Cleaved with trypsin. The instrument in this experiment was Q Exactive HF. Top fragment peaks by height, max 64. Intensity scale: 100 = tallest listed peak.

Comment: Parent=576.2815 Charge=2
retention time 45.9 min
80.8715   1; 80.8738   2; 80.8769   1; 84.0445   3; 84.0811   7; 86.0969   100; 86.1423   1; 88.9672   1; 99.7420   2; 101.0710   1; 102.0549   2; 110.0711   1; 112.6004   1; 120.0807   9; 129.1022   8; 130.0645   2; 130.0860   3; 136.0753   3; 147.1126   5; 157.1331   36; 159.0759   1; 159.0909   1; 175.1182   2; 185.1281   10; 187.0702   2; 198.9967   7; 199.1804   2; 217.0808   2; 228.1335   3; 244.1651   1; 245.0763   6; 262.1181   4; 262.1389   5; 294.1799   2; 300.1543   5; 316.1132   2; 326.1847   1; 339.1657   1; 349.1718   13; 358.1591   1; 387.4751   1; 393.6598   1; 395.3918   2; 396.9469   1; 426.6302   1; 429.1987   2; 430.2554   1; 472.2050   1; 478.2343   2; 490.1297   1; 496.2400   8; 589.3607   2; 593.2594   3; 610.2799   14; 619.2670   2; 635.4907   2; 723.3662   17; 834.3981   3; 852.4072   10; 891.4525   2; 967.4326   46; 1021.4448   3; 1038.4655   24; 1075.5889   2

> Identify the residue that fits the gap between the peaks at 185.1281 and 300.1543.
The spacing comes out at 115.0262. That corresponds to aspartate (D), residue mass 115.0269.

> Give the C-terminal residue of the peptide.
Lysine (K)

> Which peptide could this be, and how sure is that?
LADELNFSDK, secure

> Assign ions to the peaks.
- y1, 147.1126
- y2, 262.1389
- y3, 349.1718
- y4, 496.2400
- y5, 610.2799
- y6, 723.3662
- y7, 852.4072
- y8, 967.4326
- y9, 1038.4655
- b2, 185.1281
- b3, 300.1543
- b4, 429.1987
- y1-H2O, 129.1022
- y1-NH3, 130.0860
- y5-NH3, 593.2594
- y7-H2O, 834.3981
- y9-NH3, 1021.4448
- a2, 157.1331
- int. AD-CO, 159.0759
- int. AD, 187.0702
- int. DE-CO, 217.0808
- int. LN, 228.1335
- int. DE, 245.0763
- int. NF, 262.1181
- int. ADE, 316.1132
- int. DEL, 358.1591
- int. DELN, 472.2050
- imm. E-H2O, 84.0445
- imm. K-NH3, 84.0811
- imm. L/I, 86.0969
- imm. E, 102.0549
- imm. F, 120.0807

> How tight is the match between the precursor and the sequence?
Calculated m/z: 576.2826; error: -1.9 ppm.